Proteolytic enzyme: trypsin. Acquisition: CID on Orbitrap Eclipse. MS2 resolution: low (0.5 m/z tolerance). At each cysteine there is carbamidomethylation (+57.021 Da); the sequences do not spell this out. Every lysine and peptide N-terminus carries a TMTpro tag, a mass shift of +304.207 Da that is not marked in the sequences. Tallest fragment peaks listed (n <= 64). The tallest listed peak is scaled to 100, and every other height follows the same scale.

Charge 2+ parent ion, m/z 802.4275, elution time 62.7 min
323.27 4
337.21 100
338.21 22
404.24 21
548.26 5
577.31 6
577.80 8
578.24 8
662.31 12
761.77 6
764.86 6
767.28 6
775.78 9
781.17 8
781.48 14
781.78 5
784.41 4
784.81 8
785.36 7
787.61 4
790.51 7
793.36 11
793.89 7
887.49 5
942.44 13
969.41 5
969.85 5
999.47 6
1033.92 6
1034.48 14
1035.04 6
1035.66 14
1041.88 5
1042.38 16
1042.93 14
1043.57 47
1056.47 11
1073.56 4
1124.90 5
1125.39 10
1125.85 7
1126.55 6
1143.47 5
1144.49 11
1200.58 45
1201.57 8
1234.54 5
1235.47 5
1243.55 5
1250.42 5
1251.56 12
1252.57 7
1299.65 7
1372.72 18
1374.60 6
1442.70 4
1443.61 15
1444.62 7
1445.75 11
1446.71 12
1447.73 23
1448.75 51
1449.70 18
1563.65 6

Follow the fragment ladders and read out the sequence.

In neutral form, the 2+ precursor at m/z 802.4275 has a mass of 1602.840 Da.

Here is the y series, read from the C-terminus and starting from water plus a proton (19.018):
y(n) 942.44: +923.42 = a gap (residues unknown)
y(n) 999.47: +57.03 = G
y(n) 1056.47: +57.00 = G
y(n) 1143.47: +87.00 = S
y(n) 1200.58: +57.11 = G
Taking the last y ion from MH+ leaves 403.27 = V with the terminal +304.21

b-ion series, N-terminus onward, starting at 1.007 (a proton):
b1 404.24: +403.23 = V with the terminal +304.21
b3 548.26: +144.02 = a gap (could be G + S, in either order)
b(n) 662.31: +114.05 = perhaps N, or G + G
b(n) 887.49: +225.18 = a gap (could be P + Q, in either order)
b(n) 1073.56: +186.07 = W
b(n) 1144.49: +70.93 = A
b(n) 1243.55: +99.06 = V
b(n) 1372.72: +129.17 = E
What remains between the final b ion and the whole peptide (MH+, less water)? 213.12 = a gap (could be G + R, or N + V, in either order)

These singly charged ions give only part of the sequence: VGSGG[225.18]WAVE[213.12].

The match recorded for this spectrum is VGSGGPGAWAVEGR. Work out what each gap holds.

225.18: PGA, 225.111 by calculation
213.12: GR, 213.123 by calculation
Whole peptide: calculated 1602.844 Da, measured 1602.840.

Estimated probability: 99%
Annotated peaks:
mz,ion
1200.58,y13
404.24,b1
1372.72,b12
942.44,y9
662.31,b5
1056.47,y11
793.36,precursor-H2O 2+
1144.49,b10
1201.57,y13 M+1
577.31,a4
999.47,y10
1143.47,y12
548.26,b3
1243.55,b11
887.49,b8
1073.56,b9